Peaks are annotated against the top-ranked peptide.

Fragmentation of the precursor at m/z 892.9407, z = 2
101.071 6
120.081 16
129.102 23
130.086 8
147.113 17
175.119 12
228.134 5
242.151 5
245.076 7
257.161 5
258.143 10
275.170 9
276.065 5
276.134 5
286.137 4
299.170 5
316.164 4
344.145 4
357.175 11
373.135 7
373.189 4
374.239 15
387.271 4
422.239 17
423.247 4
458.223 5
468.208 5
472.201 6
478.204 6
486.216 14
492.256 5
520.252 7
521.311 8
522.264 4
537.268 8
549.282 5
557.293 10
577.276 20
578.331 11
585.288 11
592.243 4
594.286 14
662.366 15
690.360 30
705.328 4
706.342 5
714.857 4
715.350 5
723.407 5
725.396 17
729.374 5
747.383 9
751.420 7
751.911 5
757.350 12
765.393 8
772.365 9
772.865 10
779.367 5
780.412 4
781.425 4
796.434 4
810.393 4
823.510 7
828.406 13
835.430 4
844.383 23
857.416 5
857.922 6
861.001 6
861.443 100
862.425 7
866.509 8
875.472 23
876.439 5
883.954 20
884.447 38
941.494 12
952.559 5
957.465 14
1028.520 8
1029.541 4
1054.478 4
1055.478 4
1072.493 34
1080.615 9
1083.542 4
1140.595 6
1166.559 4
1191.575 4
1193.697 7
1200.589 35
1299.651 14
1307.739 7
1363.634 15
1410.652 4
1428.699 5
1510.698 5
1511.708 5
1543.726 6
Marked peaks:
m/z 147.113: y1
m/z 275.170: y2
m/z 422.239: y3
m/z 537.268: y4
m/z 594.286: y5
m/z 757.350: y6
m/z 844.383: y7
m/z 957.465: y8
m/z 1072.493: y9
m/z 1200.589: y10
m/z 1299.651: y11
m/z 1428.699: y12
m/z 714.857: y12^2
m/z 1543.726: y13
m/z 772.365: y13^2
m/z 857.416: y15^2
m/z 242.151: b3
m/z 357.175: b4
m/z 486.216: b5
m/z 585.288: b6
m/z 828.406: b8
m/z 941.494: b9
m/z 1028.520: b10
m/z 1191.575: b11
m/z 1363.634: b13
m/z 1510.698: b14
m/z 129.102: y1-18
m/z 130.086: y1-17
m/z 257.161: y2-18
m/z 258.143: y2-17
m/z 1054.478: y9-18
m/z 1055.478: y9-17
m/z 706.342: y12-17^2
m/z 468.208: b5-18
m/z 810.393: b8-18
m/z 101.071: a2
m/z 458.223: a5
m/z 557.293: a6
m/z 286.137: GID internal
m/z 344.145: DEV internal
m/z 120.081: F immonium
m/z 772.865: y13^2 13C
m/z 857.922: y15^2 13C
m/z 1511.708: b14 13C
Peptide: AGIDEVKDLSYGDFQK
Confidence: high, 99%
Competing matches: -
PTMs: none; Elemental formula: C79H121N19O28; Cleavages seen: 14 of 15; Order not fixed by the main ion series: G2-I3

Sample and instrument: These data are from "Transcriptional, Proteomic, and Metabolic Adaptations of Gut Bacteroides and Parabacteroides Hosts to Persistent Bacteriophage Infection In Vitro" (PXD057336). The peptides result from digestion with trypsin. Setup: Orbitrap Exploris 480, HCD.